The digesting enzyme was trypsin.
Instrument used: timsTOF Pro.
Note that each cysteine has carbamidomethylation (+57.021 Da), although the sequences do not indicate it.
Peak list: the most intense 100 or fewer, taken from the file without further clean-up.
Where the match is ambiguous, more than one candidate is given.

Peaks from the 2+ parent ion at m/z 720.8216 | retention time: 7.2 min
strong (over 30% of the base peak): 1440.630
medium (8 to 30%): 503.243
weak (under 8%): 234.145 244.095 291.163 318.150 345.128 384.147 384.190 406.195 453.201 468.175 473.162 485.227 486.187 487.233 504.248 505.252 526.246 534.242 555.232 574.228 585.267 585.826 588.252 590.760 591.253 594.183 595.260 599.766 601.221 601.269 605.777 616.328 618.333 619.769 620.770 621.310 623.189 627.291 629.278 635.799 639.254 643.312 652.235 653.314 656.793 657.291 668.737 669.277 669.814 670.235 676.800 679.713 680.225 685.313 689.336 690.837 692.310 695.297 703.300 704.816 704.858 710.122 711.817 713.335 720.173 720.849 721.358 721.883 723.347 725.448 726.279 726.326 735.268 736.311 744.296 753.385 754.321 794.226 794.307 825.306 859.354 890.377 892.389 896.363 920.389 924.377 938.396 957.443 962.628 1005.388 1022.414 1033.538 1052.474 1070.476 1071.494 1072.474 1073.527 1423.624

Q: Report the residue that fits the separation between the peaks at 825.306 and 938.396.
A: Measured gap 113.090 versus residue mass 113.084: a match to leucine or isoleucine (L/I).

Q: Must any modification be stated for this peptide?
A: Negative.

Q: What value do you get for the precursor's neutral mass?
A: 1439.629 Da = 2 × (m/z − 1.00728).

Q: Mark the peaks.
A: y2 234.145 | y3 291.163 | y4 406.195 | y5 503.243 | y6 616.328 | y7 753.385 | y10 1070.476 | y11++ 599.766 | y13++ 656.793 | y14++ 692.310 | b6 486.187 | b7 601.221 | b9 825.306 | b10 938.396 | y5-H2O 485.227 | y10-H2O 1052.474 | y11-H2O++ 590.760 | y11-NH3++ 591.253 | y12-NH3++ 619.769 | b6-H2O 468.175 | b8-H2O 670.235 | b10-H2O 920.389 | b14-NH3++ 639.254 | precursor-H2O++ 711.817 | precursor 1440.630 | y5 13C 504.248 | y13++ 13C 657.291

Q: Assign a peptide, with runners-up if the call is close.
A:
1) GAGGQDDSHLPDGSK: very strong, 99%

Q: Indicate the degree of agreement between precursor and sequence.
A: The calculated m/z equals 720.8211; accordingly, the error equals +0.7 ppm.

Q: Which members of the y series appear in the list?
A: y2, y3, y4, y5, y6, y7, y10, y11, y13 and y14.